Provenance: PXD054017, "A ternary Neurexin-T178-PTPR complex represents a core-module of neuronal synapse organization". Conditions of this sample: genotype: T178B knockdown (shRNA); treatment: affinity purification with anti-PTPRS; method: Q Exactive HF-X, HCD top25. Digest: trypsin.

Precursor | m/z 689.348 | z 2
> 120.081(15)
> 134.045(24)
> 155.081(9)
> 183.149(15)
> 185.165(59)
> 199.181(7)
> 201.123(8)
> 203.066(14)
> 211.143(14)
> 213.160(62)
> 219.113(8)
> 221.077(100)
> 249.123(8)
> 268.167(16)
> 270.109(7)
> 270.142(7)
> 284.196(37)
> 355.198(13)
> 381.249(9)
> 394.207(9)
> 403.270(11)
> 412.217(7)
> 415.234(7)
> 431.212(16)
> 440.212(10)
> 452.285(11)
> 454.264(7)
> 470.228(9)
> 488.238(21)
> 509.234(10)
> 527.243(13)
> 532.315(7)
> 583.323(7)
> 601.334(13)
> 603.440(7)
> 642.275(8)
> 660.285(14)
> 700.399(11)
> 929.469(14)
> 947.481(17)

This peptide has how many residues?
Its length is 14 residues.

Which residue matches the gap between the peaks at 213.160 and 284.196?
The two peaks differ by 71.036; this matches alanine (A), residue mass 71.037.

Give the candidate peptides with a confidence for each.
1. VLAFTSVGDGPLSD (prob. 99%)

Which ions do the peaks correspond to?
120.08 (immonium F) | 134.05 (y1) | 155.08 (internal GP) | 183.15 (internal PL-CO) | 185.17 (a2) | 201.12 (internal LS) | 203.07 (y2-H2O) | 211.14 (internal PL) | 213.16 (b2) | 219.11 (internal AF) | 221.08 (y2) | 249.12 (internal FT) | 268.17 (internal GPL) | 270.11 (internal DGP) | 284.20 (b3) | 355.20 (internal GPLS) | 431.21 (y4) | 470.23 (y5-H2O) | 488.24 (y5) | 532.32 (b5) | 601.33 (b6-H2O) | 642.28 (y7-H2O) | 660.29 (y7) | 700.40 (b7-H2O) | 929.47 (b10-H2O) | 947.48 (b10)

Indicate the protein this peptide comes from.
Receptor-type tyrosine-protein phosphatase S (Ptprs, B0V2N1, Mus musculus), residues 488 to 501 (other genes whose proteins hold it: 4).

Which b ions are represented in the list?
b2, b3, b5 and b10.

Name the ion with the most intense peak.
m/z: 221.077 | Ion: y2 | Description: the last 2 residues (SD), charge 1+